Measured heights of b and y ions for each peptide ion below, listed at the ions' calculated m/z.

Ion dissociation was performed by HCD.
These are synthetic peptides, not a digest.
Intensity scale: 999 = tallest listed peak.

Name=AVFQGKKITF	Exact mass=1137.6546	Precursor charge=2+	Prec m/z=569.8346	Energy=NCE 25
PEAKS
(166.086 140) <y1>,
(171.113 170) <b2>,
(267.134 290) <y2>,
(318.181 60) <b3>,
(380.218 20) <y3>,
(411.248 50) <y7++>,
(436.771 30) <b8++>,
(446.240 40) <b4>,
(484.782 999) <y8++>,
(487.295 330) <b9++>,
(508.313 40) <y4>,
(534.316 110) <y9++>,
(636.408 20) <y5>,
(693.429 260) <y6>,
(759.451 90) <b7>,
(821.488 130) <y7>,
(872.535 270) <b8>,
(968.556 290) <y8>,
(973.583 20) <b9>

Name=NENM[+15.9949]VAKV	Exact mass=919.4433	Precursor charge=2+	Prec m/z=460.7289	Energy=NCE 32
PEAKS
(118.086 290) <y1>,
(244.093 529) <b2>,
(246.181 999) <y2>,
(317.218 679) <y3>,
(358.136 180) <b3>,
(402.189 70) <b7++>,
(416.287 340) <y4>,
(505.171 300) <b4>,
(563.322 290) <y5>,
(604.240 90) <b5>,
(675.277 40) <b6>,
(677.365 769) <y6>,
(803.372 40) <b7>,
(806.408 180) <y7>

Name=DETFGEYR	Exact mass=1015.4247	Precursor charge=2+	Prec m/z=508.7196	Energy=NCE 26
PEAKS
(175.119 40) <y1>,
(245.077 649) <b2>,
(336.161 70) <y5++>,
(338.182 240) <y2>,
(346.124 220) <b3>,
(386.685 80) <y6++>,
(467.225 70) <y3>,
(524.246 999) <y4>,
(671.315 799) <y5>,
(772.362 959) <y6>